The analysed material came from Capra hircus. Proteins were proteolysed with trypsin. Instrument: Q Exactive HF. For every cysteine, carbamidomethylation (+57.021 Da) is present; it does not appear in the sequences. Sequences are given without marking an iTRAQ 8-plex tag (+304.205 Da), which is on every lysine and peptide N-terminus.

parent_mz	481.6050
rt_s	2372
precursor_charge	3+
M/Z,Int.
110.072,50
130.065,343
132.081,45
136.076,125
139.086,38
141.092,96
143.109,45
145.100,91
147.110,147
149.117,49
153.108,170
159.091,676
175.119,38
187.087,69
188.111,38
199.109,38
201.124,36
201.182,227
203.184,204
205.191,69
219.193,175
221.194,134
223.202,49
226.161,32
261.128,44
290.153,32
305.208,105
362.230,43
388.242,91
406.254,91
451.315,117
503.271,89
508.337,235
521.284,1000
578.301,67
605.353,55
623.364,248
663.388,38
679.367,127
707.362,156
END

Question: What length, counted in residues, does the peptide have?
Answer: The peptide has 7 residues.

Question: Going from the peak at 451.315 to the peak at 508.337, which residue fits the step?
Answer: For a gap of 57.022, the match is glycine (G), with residue mass 57.021.

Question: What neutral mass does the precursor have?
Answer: Using (m/z − 1.00728) × 3, the mass is 1441.793 Da.

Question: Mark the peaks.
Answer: Imm-W (159.091); y1++ (226.161); b1 (406.254); y1 (451.315); b2-H2O (503.271); y2 (508.337); b2 (521.284); y3-H2O (605.353); y3 (623.364); a3 (679.367); b3 (707.362)

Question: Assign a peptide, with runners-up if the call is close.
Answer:
#1 TDWLDGK - near certain

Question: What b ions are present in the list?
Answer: b1, b2 and b3.